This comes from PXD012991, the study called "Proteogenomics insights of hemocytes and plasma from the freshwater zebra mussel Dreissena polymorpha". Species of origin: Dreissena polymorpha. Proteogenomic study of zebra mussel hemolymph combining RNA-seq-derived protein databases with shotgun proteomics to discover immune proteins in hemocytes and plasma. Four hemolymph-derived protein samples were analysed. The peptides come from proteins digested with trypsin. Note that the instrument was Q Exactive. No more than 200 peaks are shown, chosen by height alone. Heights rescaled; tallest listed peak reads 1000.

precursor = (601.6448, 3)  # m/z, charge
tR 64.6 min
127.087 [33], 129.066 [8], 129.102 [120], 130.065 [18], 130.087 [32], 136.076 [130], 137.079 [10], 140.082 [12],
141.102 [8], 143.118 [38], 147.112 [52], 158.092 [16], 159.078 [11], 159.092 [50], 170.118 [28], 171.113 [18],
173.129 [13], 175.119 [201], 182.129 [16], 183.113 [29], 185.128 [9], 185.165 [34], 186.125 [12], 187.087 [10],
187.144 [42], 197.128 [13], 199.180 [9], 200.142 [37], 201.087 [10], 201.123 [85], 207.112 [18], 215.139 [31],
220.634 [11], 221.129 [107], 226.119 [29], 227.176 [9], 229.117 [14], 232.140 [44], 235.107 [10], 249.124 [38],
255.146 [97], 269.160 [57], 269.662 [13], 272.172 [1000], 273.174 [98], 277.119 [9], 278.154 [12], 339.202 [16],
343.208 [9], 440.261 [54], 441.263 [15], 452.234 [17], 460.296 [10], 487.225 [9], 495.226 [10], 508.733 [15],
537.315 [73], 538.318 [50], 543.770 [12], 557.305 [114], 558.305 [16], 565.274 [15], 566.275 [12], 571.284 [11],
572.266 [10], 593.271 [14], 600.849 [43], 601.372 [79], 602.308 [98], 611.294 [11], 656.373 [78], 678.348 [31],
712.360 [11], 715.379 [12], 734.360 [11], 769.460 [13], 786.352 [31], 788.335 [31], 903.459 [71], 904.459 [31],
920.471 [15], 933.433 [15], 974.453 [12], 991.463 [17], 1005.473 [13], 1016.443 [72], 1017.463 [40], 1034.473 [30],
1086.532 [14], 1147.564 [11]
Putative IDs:
#1 TFNK(carb)HDFTLVAVDPR, probability 80%
#2 other, probability 20%
Precursor neutral mass: 1801.913 Da
Assigned peaks: int VA-CO 143.12, y1-NH3 158.09, int VA 171.11, y1 175.12, int TL-CO 187.14, int TL-H2O 197.13, int TL 215.14, a2 221.13, b2 249.12, y2-NH3 255.15, y2 272.17, y2 iso1 273.17, b8-H2O++ 508.73, y5 557.31, y5 iso1 558.31, b9-H2O++ 565.27, y6 656.37, y12-NH3++ 712.36, y7 769.46, b6 786.35, b7 933.43, b8 1034.47, b9 1147.56